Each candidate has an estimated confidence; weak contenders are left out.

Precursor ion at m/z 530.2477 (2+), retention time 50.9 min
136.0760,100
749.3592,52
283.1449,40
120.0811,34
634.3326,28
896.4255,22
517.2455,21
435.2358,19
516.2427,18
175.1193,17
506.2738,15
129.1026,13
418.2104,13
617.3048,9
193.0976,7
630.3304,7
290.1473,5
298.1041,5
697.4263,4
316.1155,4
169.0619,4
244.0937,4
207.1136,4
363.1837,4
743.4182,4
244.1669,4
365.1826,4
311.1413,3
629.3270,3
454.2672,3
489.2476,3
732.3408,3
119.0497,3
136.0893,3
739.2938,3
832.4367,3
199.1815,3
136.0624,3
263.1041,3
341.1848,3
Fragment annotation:
mz,ion
175.12,y1
435.24,y3
506.27,y4
634.33,y5
749.36,y6
896.43,y7
311.14,b2
418.21,y3-NH3
489.25,y4-NH3
617.30,y5-NH3
283.14,a2
244.09,internal DQ
263.10,internal FD
120.08,imm. F
136.08,imm. Y
Candidates:
#1 YFDQAPYR | firm, 99%
PTMs: none | Calculated monoisotopic mass: 1058.4821 Da | Backbone bonds with an ion: 6 of 7 | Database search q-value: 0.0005 | Protein match: transketolase (692848, Q2F645) | Location: 138-145 | Residues the ladder does not order: P6-Y7

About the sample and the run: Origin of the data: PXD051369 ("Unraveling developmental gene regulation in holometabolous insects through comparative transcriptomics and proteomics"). Species: Bombyx mori. Experimental condition: material: whole animal; time: pupa, day 3 post-pupation; stage: pupa. enzyme=trypsin. Acquired on Orbitrap Exploris 480 with HCD.